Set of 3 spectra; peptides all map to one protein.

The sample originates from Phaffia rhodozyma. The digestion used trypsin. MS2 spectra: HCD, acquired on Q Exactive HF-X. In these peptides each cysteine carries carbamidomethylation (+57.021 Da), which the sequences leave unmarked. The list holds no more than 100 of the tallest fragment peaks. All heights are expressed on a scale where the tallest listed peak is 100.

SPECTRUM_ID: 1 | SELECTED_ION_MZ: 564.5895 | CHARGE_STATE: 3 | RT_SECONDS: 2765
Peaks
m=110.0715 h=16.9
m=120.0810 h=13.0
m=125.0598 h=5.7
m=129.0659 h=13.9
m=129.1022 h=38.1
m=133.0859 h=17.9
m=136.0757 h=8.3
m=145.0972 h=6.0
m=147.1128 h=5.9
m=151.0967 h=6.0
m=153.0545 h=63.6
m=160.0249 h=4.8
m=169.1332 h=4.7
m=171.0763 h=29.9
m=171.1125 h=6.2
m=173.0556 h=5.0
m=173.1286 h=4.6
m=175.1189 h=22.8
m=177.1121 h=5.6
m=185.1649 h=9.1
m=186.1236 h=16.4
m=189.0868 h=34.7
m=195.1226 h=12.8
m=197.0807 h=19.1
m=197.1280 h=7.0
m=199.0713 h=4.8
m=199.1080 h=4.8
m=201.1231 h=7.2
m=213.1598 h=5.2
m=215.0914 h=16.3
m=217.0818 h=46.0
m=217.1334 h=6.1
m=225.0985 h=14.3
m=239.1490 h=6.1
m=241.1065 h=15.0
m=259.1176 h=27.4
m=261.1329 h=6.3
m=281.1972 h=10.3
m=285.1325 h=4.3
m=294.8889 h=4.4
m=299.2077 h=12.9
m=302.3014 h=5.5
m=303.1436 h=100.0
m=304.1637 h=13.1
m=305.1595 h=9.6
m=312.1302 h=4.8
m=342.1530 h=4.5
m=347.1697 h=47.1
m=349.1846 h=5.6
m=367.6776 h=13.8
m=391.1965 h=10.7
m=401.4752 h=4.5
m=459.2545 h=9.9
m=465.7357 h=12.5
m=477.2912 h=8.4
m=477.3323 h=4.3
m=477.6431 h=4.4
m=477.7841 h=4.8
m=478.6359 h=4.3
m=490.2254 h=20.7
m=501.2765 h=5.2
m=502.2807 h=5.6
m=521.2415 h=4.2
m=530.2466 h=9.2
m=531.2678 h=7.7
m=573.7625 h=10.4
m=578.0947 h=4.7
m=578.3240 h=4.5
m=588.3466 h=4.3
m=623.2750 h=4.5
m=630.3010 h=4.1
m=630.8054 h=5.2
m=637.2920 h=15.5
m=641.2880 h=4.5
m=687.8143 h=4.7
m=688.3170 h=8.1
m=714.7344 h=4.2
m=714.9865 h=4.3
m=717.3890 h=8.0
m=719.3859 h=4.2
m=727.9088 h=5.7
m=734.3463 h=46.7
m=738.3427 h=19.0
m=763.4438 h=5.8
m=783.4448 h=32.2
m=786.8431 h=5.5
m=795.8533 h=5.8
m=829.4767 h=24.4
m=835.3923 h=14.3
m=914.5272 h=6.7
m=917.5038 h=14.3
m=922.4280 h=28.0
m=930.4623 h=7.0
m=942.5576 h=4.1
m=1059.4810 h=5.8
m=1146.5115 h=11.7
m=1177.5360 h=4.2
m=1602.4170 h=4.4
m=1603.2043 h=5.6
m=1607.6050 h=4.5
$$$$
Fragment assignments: y6 (734.35), b2 (217.08), a2 (189.09), y8 (922.43), y1 (175.12), y4 (490.23), y13²⁺ (738.34), imm H (110.07), y5 (637.29), y7 (835.39), y6²⁺ (367.68), y2 (304.16), imm F (120.08), y10 (1146.51), y10²⁺ (573.76), y9²⁺ (530.25), y14²⁺ (795.85), y9 (1059.48), y14-H2O²⁺ (786.84), y11²⁺ M+1 (630.81), internal SHS (312.13), b2-H2O (199.07), y12²⁺ (687.81), y9-H2O²⁺ (521.24), y11²⁺ (630.30)
Call: TDTDISHSTPFGEER
Chance of being right: 99%

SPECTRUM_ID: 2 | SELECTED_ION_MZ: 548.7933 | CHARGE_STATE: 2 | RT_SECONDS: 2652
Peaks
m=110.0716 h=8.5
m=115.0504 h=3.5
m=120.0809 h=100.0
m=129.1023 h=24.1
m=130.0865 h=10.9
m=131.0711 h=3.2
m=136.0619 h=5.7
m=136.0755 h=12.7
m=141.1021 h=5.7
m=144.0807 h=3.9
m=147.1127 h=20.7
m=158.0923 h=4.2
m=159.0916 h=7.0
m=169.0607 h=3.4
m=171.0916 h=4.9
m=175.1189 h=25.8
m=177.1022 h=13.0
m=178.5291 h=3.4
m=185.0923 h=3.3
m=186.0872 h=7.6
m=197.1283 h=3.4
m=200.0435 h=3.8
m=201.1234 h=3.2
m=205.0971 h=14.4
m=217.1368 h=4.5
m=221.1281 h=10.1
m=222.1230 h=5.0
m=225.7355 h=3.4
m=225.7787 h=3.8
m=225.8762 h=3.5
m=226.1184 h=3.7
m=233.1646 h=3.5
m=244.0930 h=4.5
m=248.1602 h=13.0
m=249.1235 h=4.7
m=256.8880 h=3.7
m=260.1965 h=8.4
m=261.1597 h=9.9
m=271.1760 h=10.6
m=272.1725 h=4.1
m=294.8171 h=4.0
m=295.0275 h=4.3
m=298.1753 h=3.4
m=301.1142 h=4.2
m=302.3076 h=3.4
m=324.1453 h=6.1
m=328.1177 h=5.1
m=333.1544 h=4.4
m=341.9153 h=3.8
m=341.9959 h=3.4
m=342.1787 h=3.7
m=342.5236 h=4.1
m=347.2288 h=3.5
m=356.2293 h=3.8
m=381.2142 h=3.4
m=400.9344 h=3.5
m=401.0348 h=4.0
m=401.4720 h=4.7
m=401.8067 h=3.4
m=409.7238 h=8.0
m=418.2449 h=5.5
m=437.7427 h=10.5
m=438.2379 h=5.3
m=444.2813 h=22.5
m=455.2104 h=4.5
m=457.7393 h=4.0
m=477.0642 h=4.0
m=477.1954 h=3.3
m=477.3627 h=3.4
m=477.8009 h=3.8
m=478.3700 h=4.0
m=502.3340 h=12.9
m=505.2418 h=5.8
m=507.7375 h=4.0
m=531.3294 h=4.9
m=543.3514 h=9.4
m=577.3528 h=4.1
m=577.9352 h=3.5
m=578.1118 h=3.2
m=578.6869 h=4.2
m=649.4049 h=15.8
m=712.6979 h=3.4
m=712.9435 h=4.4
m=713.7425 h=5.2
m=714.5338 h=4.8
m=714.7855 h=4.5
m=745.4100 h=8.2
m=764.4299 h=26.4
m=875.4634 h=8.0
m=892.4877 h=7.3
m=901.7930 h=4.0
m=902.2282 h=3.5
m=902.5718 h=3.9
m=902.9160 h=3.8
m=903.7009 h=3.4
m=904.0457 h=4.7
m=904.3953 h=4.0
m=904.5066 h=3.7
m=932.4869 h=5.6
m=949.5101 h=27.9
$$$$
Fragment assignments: imm F (120.08), y7 (949.51), y5 (764.43), y1-H2O (129.10), y1 (147.11), y4 (649.40), b2 (205.10), a2 (177.10), y3 (502.33), y1-NH3 (130.09), y6-H2O²⁺ (437.74), y2 (260.20), y6-NH3 (875.46), y6 (892.49), internal DFK[GG] (505.24), y7-NH3 (932.49), y6-NH3²⁺ (438.24), b3 (333.15), internal GQD (301.11)
Call: FGQDFK[GG]LK
Chance of being right: 99%

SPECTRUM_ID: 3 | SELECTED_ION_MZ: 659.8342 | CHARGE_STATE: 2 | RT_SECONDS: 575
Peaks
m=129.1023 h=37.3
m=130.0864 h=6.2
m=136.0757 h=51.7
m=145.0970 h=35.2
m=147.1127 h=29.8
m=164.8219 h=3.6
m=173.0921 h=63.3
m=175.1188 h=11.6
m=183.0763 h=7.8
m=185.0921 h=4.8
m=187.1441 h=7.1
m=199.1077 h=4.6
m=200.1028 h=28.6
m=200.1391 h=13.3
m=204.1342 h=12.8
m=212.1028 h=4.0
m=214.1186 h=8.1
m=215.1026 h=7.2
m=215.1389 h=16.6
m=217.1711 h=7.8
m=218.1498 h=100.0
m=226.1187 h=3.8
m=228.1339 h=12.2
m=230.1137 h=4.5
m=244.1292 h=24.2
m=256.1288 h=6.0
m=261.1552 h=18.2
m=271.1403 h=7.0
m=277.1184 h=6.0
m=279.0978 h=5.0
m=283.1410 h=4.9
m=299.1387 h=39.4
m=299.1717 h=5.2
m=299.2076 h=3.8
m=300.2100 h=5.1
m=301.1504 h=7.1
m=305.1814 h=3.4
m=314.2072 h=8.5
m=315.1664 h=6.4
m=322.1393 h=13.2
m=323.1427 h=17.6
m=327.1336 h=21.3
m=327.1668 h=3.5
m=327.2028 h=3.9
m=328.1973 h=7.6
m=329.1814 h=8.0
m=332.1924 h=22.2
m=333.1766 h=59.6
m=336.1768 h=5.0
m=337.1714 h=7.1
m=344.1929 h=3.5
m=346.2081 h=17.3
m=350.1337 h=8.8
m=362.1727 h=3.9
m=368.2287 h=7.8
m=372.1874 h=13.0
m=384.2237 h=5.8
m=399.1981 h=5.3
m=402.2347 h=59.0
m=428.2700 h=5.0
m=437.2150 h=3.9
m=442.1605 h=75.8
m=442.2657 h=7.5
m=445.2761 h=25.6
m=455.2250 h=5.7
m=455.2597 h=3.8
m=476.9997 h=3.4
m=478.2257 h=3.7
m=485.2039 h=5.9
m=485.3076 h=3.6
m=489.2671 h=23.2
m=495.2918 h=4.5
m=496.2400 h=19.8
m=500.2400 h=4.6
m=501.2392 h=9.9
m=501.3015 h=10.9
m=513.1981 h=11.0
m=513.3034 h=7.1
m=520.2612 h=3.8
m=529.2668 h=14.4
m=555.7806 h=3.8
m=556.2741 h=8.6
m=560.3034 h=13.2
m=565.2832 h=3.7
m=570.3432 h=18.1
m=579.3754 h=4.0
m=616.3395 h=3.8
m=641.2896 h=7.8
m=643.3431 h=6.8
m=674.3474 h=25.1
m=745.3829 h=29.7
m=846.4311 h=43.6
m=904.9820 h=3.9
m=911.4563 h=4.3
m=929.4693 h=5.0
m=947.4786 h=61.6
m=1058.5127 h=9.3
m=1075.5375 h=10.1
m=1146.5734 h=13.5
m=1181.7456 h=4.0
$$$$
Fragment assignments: y2 (218.15), b2 (173.09), y10 (947.48), y4 (402.23), y9 (846.43), y1-H2O (129.10), a2 (145.10), y1 (147.11), y8 (745.38), internal AQ (200.10), y7 (674.35), b3 (244.13), y5 (489.27), y11-H2O²⁺ (529.27), y12 (1146.57), y2-H2O (200.14), y6 (560.30), b4 (372.19), y11 (1075.54), y11-NH3 (1058.51), b6-H2O (556.27), internal AQT (301.15), internal AAQ (271.14), y1-NH3 (130.09), internal ASP (256.13), y4-H2O (384.22), b5-H2O (455.23), y10-H2O (929.47), internal AQT-H2O (283.14), internal SP (185.09), internal QT (230.11), internal QT-H2O (212.10), b3-H2O (226.12), y12-NH3²⁺ (565.28), a4 (344.19), y3 (305.18)
Call: TAAQTTANASPSAK
Chance of being right: 99%

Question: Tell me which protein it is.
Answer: Protein interacting with poly(A)-binding protein (A0A0F7SFX8).

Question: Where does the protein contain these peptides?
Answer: TDTDISHSTPFGEER (290-304), FGQDFKLK (551-558), TAAQTTANASPSAK (592-605).

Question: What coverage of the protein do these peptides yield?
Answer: 4% of the sequence (37 out of 1051 residues).